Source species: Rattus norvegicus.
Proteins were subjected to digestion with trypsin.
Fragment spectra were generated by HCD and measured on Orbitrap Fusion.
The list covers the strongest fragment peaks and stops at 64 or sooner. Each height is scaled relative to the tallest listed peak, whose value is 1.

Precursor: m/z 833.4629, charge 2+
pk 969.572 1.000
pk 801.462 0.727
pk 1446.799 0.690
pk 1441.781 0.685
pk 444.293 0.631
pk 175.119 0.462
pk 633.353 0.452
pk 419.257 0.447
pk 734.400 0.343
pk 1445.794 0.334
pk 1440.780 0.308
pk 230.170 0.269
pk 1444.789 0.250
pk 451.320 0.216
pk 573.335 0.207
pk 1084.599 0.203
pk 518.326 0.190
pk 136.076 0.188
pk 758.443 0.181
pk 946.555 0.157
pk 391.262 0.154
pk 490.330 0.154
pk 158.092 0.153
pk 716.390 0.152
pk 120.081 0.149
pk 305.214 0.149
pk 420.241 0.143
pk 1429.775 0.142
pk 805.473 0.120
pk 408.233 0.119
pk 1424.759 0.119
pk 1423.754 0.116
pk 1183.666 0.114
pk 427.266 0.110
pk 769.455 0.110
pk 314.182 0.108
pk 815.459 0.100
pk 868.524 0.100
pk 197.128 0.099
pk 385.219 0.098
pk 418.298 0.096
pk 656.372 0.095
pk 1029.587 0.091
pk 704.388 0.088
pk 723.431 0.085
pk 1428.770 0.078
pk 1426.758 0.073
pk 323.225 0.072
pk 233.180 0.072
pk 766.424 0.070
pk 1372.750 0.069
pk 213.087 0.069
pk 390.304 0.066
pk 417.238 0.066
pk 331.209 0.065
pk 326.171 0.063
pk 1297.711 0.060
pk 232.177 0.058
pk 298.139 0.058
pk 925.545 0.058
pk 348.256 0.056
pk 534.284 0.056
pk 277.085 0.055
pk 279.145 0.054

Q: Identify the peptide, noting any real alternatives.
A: [TMTpro]-NVDTVLM[Oxidation]ELGVR
Assignment confidence: near certain, 99%

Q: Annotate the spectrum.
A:
969.572 y9-CH4SO
801.462 p-CH4SO^2
444.293 y4
175.119 y1
633.353 b3
419.257 b1
734.400 b4
573.335 y5
1084.599 y10-CH4SO
518.326 b2
946.555 b6
391.262 a1
490.330 a2
158.092 y1-NH3
716.390 b4-H2O
305.214 tag ion
1183.666 y11-CH4SO
427.266 y4-NH3
769.455 y7-CH4SO
314.182 y3-NH3
815.459 b5-H2O
868.524 y8-CH4SO
656.372 y6-CH4SO
1029.587 b7-CH4SO
331.209 y3